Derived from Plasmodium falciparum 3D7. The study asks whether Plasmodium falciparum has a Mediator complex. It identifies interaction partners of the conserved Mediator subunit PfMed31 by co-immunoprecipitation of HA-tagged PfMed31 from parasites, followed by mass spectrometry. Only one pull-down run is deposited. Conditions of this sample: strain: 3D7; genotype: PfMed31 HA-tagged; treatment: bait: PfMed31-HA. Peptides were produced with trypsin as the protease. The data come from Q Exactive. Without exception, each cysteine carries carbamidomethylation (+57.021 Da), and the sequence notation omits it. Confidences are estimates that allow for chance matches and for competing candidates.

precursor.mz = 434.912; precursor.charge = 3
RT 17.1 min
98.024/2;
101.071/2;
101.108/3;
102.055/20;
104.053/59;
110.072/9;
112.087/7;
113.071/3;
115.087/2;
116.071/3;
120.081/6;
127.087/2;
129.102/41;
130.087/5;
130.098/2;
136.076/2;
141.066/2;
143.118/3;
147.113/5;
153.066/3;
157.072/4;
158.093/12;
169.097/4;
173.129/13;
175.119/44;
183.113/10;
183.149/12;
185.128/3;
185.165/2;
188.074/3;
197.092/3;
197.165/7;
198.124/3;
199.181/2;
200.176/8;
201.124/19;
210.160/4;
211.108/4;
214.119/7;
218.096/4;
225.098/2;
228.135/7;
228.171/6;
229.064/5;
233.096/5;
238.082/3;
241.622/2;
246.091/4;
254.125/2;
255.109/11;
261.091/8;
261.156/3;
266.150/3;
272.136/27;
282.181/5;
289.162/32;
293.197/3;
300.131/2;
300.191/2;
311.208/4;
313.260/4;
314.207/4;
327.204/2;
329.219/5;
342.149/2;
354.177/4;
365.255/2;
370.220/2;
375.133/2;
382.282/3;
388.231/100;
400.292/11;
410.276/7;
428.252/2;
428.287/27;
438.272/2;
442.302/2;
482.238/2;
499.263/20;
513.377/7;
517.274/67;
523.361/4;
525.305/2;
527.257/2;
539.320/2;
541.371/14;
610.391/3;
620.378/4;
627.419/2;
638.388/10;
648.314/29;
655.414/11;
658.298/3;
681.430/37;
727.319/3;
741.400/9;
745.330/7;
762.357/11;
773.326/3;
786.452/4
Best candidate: KVTVLNMEVNR
Assignment confidence: near certain
Bond coverage: 9 of 10 | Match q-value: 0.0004 | Source protein: Ribosome biogenesis protein TSR1, putative (PF3D7_1451900, Q8IKV7) | Location: 727-737 | Measured neutral mass: 1301.714 Da | Stretches of unproven order: K1-V2
Peak annotations: 101.11 = a1; 102.06 = E immonium; 104.05 = M immonium; 112.09 = R-NH3 immonium; 158.09 = y1-NH3; 173.13 = internal VT-CO; 175.12 = y1; 183.11 = internal VT-H2O; 200.18 = a2; 201.12 = internal VT; 210.16 = b2-H2O; 214.12 = internal VN; 218.10 = internal NM-CO; 228.14 = internal LN; 228.17 = b2; 233.10 = internal ME-CO; 246.09 = internal NM; 261.09 = internal ME; 272.14 = y2-NH3; 282.18 = internal VTV-H2O; 289.16 = y2; 300.19 = internal VTV; 311.21 = b3-H2O; 314.21 = internal TVL; 327.20 = internal VLN; 329.22 = b3; 370.22 = y3-H2O; 375.13 = internal NME; 388.23 = y3; 400.29 = a4; 410.28 = b4-H2O; 428.25 = internal TVLN; 428.29 = b4; 499.26 = y4-H2O; 513.38 = a5; 517.27 = y4; 523.36 = b5-H2O; 541.37 = b5; 627.42 = a6; 638.39 = b6-NH3; 648.31 = y5; 655.41 = b6; 745.33 = y6-NH3; 762.36 = y6; 786.45 = b7